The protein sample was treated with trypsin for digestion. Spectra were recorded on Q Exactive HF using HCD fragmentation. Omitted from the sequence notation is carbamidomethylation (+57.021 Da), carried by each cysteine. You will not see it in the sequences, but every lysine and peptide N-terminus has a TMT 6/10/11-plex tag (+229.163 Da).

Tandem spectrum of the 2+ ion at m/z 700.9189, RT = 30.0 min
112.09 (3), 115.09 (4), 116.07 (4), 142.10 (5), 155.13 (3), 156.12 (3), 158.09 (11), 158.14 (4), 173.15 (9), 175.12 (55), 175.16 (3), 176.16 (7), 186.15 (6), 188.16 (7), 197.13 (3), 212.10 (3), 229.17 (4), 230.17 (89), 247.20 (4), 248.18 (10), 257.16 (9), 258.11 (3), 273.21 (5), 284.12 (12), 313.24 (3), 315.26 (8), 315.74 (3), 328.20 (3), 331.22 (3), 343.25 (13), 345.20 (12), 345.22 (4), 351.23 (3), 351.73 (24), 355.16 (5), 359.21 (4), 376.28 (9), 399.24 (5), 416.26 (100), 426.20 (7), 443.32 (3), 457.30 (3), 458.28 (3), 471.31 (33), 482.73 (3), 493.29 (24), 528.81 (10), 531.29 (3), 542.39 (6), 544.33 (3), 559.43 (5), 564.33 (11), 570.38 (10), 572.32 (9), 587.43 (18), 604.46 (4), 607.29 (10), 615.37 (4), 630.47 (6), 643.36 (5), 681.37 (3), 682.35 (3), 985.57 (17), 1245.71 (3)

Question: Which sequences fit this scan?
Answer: {"KDPADAAVR": "99%"}

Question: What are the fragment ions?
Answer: 416.26 [y4], 230.17 [whole tag], 175.12 [y1], 493.29 [b5(2+)], 587.43 [b1], 985.57 [b5], 284.12 [int(DPA)], 564.33 [b7(2+)], 158.09 [y1-17], 528.81 [b6(2+)], 257.16 [y2-17], 426.20 [int(PADAA)], 399.24 [y4-17], 355.16 [int(PADA)], 559.43 [a1], 345.22 [y3], 258.11 [int(ADA)], 112.09 [imm R-17], 682.35 [y7-17], 328.20 [y3-17], 531.29 [y5], 681.37 [y7-18]

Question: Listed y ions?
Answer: y1, y3, y4 and y5.